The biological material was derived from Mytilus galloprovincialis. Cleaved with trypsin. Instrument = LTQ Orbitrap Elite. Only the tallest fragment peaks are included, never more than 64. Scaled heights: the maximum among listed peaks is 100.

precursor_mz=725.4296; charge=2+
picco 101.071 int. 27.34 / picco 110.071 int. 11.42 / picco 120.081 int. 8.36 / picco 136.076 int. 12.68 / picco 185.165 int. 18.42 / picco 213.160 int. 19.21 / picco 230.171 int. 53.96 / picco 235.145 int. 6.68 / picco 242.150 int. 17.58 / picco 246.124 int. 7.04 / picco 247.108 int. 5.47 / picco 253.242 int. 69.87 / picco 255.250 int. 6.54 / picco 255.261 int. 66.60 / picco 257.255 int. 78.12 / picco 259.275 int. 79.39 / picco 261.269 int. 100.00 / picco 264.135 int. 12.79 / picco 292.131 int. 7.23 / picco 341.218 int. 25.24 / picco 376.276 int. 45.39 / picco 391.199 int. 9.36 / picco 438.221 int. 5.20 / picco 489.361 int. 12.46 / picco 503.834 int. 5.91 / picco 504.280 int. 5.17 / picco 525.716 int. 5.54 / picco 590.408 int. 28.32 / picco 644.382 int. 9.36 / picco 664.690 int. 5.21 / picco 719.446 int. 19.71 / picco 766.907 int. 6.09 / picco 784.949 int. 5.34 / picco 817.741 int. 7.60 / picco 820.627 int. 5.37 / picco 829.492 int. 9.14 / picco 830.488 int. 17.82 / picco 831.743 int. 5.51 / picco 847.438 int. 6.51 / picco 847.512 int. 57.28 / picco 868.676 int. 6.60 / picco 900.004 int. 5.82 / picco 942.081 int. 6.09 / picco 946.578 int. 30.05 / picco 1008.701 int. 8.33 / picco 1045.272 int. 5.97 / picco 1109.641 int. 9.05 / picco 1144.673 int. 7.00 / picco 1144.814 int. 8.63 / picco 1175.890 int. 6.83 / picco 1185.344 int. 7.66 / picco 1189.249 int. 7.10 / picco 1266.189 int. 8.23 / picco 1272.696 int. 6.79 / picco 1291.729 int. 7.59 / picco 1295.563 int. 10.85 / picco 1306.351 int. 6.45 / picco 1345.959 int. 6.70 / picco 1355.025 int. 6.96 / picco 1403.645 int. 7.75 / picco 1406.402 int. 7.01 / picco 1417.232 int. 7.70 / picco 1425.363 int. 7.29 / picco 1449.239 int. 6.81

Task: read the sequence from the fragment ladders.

Precursor record: m/z 725.4296 | charge 2+ | neutral mass 1448.845 Da.

y series, C-terminal residue first, counted from water plus a proton (19.018):
y1 376.276: +357.258 = K(+229.16)
y2 489.361: +113.085 = L/I
y3 590.408: +101.047 = T
y4 719.446: +129.038 = E
y5 847.512: +128.066 = Q
y6 946.578: +99.066 = V
y7 1109.641: +163.063 = Y
Gap from the last y ion to MH+: 340.21 = a stretch of undetermined residues

Reading the b ions from the N-terminus, with a proton (1.007) as the start:
b2 213.160: +212.153 = a gap that could be L/I + V
b3 341.218: +128.058 = Q
b4 504.280: +163.062 = Y

The steps fix <gap 212.153>QYVQETLK[TMT6plex], where a mass stands for residues that they leave open. Read L as L or I.

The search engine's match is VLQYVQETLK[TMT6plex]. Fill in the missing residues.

- VL: calculated 212.152, observed 212.153
Total: 1448.844 Da calculated, 1448.845 Da from the precursor.

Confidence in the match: 0.99
Peak labels:
* 101.071 = imm. Q
* 136.076 = imm. Y
* 185.165 = a2
* 213.160 = b2
* 230.171 = tag ion
* 341.218 = b3
* 376.276 = y1
* 391.199 = internal-QYV
* 489.361 = y2
* 504.280 = b4
* 590.408 = y3
* 719.446 = y4
* 829.492 = y5-18
* 830.488 = y5-17
* 847.512 = y5
* 946.578 = y6
* 1109.641 = y7